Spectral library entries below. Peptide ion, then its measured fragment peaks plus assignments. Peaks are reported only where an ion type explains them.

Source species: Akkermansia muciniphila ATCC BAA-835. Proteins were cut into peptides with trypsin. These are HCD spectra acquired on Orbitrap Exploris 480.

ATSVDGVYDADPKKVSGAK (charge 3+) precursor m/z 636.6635
129.102 25 y1-H2O
145.097 35 a2
147.113 13 y1
155.081 15 b2-H2O
159.113 25 int(SV-CO)
173.092 27 b2
187.108 9 int(SV)
242.113 24 b3-H2O
272.124 15 int(VDG)
362.204 8 y4
407.761 22 y8 2+
500.793 8 y10 2+
558.306 9 y11 2+
630.833 15 y12-H2O 2+
639.837 43 y12 2+
689.374 10 y13 2+
717.883 46 y14 2+
766.394 9 y15-H2O 2+
775.397 100 y15 2+
814.515 52 y8
824.930 25 y16 2+
868.448 55 y17 2+
929.545 11 y9
1000.576 10 y10
1115.604 17 y11
1278.669 23 y12
Match probability: 98%

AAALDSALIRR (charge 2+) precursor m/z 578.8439
115.086 15 a2
143.081 26 b2
175.119 83 y1
214.118 34 b3
358.232 100 y6 2+
472.289 11 y8 2+
507.812 20 y9 2+
698.440 13 y6-NH3
715.460 10 y6
813.460 32 y7-NH3
830.476 18 y7
926.541 12 y8-NH3
982.559 22 b10
997.581 12 y9-NH3
Match probability: 99%

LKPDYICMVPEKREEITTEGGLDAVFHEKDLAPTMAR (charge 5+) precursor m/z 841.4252
242.186 77 b2
288.152 17 y5 2+
376.149 39 int(PDY)
489.232 16 int(PDYI)
575.297 50 y5
592.240 14 int(PDYIC)
634.824 18 y11 2+
646.334 13 y6
708.360 18 y12 2+
723.283 20 int(PDYICM)
759.417 18 y7
793.401 39 y14 2+
850.926 41 y15 2+
874.442 19 y8
935.983 18 y17 2+
964.483 72 y18 2+
1002.541 17 y9
1023.526 16 b17 2+
1029.015 20 y19 2+
1047.531 100 y28 3+
1079.535 17 y20 2+
1124.231 13 y30 3+
1158.568 41 y31 3+
1195.587 12 b21 2+
1289.613 13 b11
Match probability: 99%

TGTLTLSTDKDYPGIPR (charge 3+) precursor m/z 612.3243
131.081 11 a2
136.076 23 Y immonium
159.076 25 b2
242.114 18 b3-H2O
255.145 11 y2-NH3
260.124 25 b3
270.168 24 y5 2+
272.172 21 y2
355.197 11 b4-H2O
442.280 18 y4
539.330 100 y5
581.298 13 y10 2+
624.814 49 y11 2+
681.356 39 y12 2+
702.394 37 y6
731.880 79 y13 2+
788.425 35 y14 2+
817.420 30 y7
838.949 20 y15 2+
867.457 20 y16 2+
945.517 12 y8
1060.551 14 y9
1248.620 19 y11
Match probability: 99%

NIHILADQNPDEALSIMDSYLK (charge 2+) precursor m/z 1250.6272
110.071 22 H immonium
129.102 14 y1-H2O
251.151 12 int(IH)
347.182 21 b3-H2O
365.193 100 b3
450.280 9 a4
478.277 84 b4
510.292 29 y4
591.362 46 b5
625.321 11 y5
662.399 33 b6
756.359 35 y6
777.425 30 b7
869.442 14 y7
905.483 18 b8
956.476 28 y8
1019.528 45 b9
1069.559 14 y9
1137.065 46 y20 2+
1140.595 15 y10
1241.621 21 precursor-H2O 2+
1242.119 38 precursor-NH3 2+
1269.641 16 y11
1360.642 9 b12
1431.686 10 b13
1481.725 51 y13
1544.778 11 b14
1595.767 20 y14
1838.863 14 y16
1909.875 17 y17
2022.969 20 y18
Match probability: 99%